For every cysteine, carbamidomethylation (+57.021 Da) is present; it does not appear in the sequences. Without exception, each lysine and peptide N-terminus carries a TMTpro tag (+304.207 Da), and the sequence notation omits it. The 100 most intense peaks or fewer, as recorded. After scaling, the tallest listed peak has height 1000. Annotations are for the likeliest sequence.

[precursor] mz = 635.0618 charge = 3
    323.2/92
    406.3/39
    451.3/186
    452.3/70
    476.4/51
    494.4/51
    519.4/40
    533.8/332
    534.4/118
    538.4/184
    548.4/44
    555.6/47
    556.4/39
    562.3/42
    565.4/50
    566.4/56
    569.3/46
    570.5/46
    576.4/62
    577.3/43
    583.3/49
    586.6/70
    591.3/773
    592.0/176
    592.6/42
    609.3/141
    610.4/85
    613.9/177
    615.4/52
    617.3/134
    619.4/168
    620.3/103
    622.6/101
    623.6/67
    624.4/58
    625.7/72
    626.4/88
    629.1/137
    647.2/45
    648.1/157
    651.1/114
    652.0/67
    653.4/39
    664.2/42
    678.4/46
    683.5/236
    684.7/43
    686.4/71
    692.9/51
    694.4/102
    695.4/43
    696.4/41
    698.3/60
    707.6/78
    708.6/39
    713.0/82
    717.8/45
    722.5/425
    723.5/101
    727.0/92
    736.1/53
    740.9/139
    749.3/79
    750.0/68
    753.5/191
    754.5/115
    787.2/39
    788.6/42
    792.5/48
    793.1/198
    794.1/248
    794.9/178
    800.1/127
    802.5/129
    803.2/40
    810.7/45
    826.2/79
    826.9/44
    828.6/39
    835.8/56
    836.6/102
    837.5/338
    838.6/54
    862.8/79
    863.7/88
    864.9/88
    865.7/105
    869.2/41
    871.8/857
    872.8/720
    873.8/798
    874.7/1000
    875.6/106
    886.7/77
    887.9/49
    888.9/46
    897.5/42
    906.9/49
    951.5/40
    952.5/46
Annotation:
451.3 → y1
538.4 → y2
609.3 → y3
722.5 → y4
837.5 → y5
952.5 → y6
406.3 → b1
519.4 → b2
533.8 → b4²⁺
591.3 → b5²⁺
648.1 → b6²⁺
683.5 → b7²⁺
727.0 → b8²⁺
629.1 → parent-H2O³⁺
452.3 → y1 iso1
723.5 → y4 iso1
838.6 → y5 iso1
Putative peptide: TLKDDLASK
Confidence: firm, 99%
Theoretical neutral mass: 1902.1608 Da | Mass error: +1.5 ppm | Matched intensity: 26% | Precursor neutral mass: 1902.164 Da | Order not shown by the fragments: none

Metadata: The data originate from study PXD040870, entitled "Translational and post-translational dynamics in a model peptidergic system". The sample derives from Rattus norvegicus. Sample conditions: strain: Sprague Dawley; material: supraoptic nucleus (neuronal cell bodies); group: treatments mixed within TMT plex: control and 48 h water deprivation; fraction: 13. Digestion of the proteins employed trypsin. The mass spectrometer used was Orbitrap Fusion Lumos, with CID as the fragmentation method. Expect fragment mass errors of up to 0.5 m/z.